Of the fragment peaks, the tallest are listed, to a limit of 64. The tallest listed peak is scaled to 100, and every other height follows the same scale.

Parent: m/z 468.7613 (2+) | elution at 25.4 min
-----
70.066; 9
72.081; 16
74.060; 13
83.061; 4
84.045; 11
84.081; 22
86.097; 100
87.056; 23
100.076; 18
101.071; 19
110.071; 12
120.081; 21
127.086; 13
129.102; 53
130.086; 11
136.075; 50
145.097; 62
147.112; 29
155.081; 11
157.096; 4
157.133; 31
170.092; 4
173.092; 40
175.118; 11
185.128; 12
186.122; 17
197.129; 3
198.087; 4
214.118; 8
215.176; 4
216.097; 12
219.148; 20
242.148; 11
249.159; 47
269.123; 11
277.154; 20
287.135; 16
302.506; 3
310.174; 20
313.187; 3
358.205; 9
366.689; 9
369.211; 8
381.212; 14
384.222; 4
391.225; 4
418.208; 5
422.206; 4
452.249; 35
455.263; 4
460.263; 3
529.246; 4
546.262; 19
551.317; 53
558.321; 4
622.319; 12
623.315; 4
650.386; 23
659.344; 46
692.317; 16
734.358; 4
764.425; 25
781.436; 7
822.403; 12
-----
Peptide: ATNVVAAYK
Reliability: confident
Mods: none | Calculated monoisotopic mass: 935.5076 Da | Error: +0.4 ppm | Cleavages seen: 7 of 8 | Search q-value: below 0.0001 | From protein: Presequence protease, mitochondrial (100120144, A0A7M7G4T9) | Order not fixed by the main ion series: A1-T2
Assigned peaks: 145.10 [a2] | 551.32 [y5] | 129.10 [y1-H2O] | 136.08 [imm Y] | 173.09 [b2] | 452.25 [y4] | 147.11 [y1] | 764.43 [y7] | 650.39 [y6] | 87.06 [imm N] | 84.08 [imm K-NH3] | 310.17 [y2] | 72.08 [imm V] | 287.14 [b3] | 381.21 [y3] | 74.06 [imm T] | 242.15 [VAA internal] | 130.09 [y1-NH3] | 155.08 [b2-H2O] | 269.12 [b3-H2O] | 384.22 [NVVA internal] | 313.19 [NVV internal]

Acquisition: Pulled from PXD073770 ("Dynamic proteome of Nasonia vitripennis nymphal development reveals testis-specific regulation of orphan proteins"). The specimen is from Nasonia vitripennis. Cleavage enzyme: trypsin. Measured on Q Exactive HF.